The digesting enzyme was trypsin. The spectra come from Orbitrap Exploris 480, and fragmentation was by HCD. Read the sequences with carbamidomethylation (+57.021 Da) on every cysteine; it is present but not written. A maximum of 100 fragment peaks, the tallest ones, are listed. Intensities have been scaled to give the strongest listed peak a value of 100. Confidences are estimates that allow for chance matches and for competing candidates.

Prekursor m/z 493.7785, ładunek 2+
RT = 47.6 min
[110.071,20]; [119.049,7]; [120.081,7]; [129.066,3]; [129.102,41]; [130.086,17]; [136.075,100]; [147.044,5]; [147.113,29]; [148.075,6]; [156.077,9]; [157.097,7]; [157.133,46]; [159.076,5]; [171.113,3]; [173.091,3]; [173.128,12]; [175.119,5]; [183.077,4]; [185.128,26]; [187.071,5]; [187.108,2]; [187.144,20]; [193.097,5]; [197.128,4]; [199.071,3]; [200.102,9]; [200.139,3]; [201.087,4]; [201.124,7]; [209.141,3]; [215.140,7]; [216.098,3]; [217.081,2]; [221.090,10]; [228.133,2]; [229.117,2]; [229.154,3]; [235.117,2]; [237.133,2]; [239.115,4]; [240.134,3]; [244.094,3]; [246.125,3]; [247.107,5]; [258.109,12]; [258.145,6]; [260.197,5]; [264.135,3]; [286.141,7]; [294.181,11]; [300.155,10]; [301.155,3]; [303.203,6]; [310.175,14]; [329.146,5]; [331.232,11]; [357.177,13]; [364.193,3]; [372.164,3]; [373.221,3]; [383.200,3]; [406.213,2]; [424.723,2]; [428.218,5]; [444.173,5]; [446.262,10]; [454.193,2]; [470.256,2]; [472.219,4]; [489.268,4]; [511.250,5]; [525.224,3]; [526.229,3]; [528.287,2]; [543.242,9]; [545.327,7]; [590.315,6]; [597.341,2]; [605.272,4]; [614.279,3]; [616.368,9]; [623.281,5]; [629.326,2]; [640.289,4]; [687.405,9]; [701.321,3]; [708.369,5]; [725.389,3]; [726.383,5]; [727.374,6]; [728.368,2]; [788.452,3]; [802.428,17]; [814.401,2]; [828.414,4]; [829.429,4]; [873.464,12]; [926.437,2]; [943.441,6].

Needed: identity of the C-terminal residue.
Residue: lysine (K).

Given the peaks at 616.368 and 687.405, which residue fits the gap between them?
It works out to 71.037, which fits alanine (A) (residue mass 71.037).

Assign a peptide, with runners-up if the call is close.
LADAAVDAIK (near certain, 99%)

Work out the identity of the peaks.
129.102	y1-H2O
130.086	y1-NH3
147.113	y1
157.133	a2
185.128	b2
258.109	int ADA
260.197	y2
286.141	int AVD
300.155	b3
329.146	int ADAA
331.232	y3
357.177	int DAAV
446.262	y4
545.327	y5
616.368	y6
687.405	y7
727.374	b8
802.428	y8
873.464	y9
Another precursor seems to contribute: YGVTIDTHTADGVK/3 at m/z 492.92, with b2 221.090, y3 303.203, y5 489.268, y6 590.315, y9 943.441